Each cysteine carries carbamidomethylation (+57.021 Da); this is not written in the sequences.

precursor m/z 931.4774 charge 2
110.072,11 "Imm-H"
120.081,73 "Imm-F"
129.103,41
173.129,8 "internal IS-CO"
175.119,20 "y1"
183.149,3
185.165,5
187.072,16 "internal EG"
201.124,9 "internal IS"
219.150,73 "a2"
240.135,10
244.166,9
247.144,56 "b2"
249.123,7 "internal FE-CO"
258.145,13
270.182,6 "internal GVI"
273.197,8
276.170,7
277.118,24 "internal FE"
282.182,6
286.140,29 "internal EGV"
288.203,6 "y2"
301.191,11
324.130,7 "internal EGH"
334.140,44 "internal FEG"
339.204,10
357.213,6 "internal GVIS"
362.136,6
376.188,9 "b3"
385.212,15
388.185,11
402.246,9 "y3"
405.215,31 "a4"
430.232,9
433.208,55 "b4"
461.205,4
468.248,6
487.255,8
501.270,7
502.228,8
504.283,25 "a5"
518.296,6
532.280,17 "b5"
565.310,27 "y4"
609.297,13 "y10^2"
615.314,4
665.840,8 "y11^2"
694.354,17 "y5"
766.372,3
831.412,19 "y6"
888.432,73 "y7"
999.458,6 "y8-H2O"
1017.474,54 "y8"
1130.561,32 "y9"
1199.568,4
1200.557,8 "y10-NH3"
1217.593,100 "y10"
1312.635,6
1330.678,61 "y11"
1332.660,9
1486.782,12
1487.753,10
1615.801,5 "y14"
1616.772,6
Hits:
1. VFEGVISIEGHEYNLR | near certain, 99%
Mods: none
Molecular formula: C84H128N22O26
Monoisotopic mass: 1860.9370 Da
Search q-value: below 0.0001
Species: Neurospora crassa

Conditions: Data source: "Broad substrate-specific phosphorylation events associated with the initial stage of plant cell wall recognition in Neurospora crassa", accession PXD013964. Organism: Neurospora crassa. Recorded for this sample: strain: FGSC 2489; genotype: wild type; medium: Vogel's salts, pre-grown on 2% sucrose; treatment: D-galacturonic acid + L-rhamnose; dose: 1 mM each; time: 2 minute. Digested with trypsin. The peptides were measured on Q Exactive.